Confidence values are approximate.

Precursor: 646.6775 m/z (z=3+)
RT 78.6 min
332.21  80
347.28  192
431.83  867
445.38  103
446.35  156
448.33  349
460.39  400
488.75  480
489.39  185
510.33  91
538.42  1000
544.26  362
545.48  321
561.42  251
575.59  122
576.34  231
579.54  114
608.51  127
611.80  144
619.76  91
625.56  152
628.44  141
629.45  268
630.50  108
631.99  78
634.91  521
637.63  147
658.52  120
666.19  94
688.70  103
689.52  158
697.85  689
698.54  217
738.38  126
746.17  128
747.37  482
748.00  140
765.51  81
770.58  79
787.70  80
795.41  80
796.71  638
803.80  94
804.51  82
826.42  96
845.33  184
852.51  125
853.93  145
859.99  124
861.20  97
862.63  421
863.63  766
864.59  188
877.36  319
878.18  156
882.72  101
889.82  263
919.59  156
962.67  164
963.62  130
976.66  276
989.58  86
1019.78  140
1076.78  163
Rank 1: LAFLVDGFVGGPGM(ox)ITTAR
Confidence in the match: near certain
Mods: oxidation on M14
Theoretical neutral mass: 1937.0081 Da
Precursor error: +1.3 ppm
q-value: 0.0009
Observed mass: 1937.011 Da
Order not shown by the fragments: L1-A2, D6-G7, G13-M14, T17-A18
Assignments:
332.21  80 "b3"
347.28  192 "y3"
431.83  867 "y8 2+"
445.38  103 "b4"
446.35  156 "unknown"
448.33  349 "y4"
460.39  400 "y9 2+"
488.75  480 "y10 2+"
489.39  185 "unknown"
510.33  91 "b10 2+"
538.42  1000 "y11 2+"
544.26  362 "b5"
545.48  321 "unknown"
561.42  251 "y5"
575.59  122 "unknown"
576.34  231 "unknown"
579.54  114 "unknown"
608.51  127 "unknown"
611.80  144 "y12 2+"
619.76  91 "unknown"
625.56  152 "unknown"
628.44  141 "unknown"
629.45  268 "unknown"
630.50  108 "unknown"
631.99  78 "unknown"
634.91  521 "unknown"
637.63  147 "unknown"
658.52  120 "unknown"
666.19  94 "unknown"
688.70  103 "unknown"
689.52  158 "unknown"
697.85  689 "y14 2+"
698.54  217 "unknown"
738.38  126 "unknown"
746.17  128 "b15 2+"
747.37  482 "y15 2+"
748.00  140 "unknown"
765.51  81 "y7"
770.58  79 "unknown"
787.70  80 "b16-H2O 2+"
795.41  80 "unknown"
796.71  638 "b16 2+"
803.80  94 "unknown"
804.51  82 "unknown"
826.42  96 "unknown"
845.33  184 "unknown"
852.51  125 "unknown"
853.93  145 "unknown"
859.99  124 "unknown"
861.20  97 "unknown"
862.63  421 "y8"
863.63  766 "b8"
864.59  188 "b8 13C"
877.36  319 "y17 2+"
878.18  156 "unknown"
882.72  101 "b18 2+"
889.82  263 "unknown"
919.59  156 "y9"
962.67  164 "b9"
963.62  130 "unknown"
976.66  276 "y10"
989.58  86 "unknown"
1019.78  140 "b10"
1076.78  163 "b11"

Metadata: Conditions of this sample: organism: groundwater microbial community; material: filtered groundwater biomass; setting: high-CO2 cold-water geyser groundwater; extract: SDS protein extract, in-gel tryptic digest. Protein digestion was performed with trypsin. Fragmentation: CID; instrument: LTQ Orbitrap Elite. Fragment m/z values are accurate only to about 0.5.